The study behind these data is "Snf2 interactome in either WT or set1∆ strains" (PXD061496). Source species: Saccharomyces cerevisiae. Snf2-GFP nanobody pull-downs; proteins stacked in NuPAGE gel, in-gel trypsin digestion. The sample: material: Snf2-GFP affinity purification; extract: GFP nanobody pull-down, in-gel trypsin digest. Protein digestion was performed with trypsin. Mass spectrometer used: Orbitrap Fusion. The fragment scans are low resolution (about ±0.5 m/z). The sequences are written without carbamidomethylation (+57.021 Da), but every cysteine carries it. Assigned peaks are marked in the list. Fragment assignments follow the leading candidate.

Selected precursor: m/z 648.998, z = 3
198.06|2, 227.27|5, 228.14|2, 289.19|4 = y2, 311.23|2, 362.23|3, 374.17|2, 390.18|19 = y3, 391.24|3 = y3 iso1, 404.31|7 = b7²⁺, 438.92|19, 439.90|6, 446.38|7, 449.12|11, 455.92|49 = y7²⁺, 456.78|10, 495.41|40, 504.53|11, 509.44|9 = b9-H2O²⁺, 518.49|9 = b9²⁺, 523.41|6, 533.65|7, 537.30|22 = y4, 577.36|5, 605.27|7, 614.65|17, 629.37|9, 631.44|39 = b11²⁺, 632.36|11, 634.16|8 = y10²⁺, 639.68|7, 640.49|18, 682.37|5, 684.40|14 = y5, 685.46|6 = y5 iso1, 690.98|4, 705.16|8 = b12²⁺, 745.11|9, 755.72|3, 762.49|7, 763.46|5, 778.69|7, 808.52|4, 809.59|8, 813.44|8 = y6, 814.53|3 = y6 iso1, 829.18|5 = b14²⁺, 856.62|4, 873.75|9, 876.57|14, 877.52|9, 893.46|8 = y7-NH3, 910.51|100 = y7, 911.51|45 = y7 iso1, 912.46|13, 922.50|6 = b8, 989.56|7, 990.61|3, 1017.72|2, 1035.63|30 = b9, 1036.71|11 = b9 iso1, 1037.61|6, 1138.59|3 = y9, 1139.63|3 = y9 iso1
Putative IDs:
1. IHSIEVQS(+27.99)LPEFFTNR, 75%
2. (+27.99)-IHSIEVQSLPEFFTNR, 10%
3. anything else, 15%
Same sequence; the site is what is uncertain.
From protein: SWI/SNF complex subunit SWI3 (SWI3, P32591) | Residues: 319-334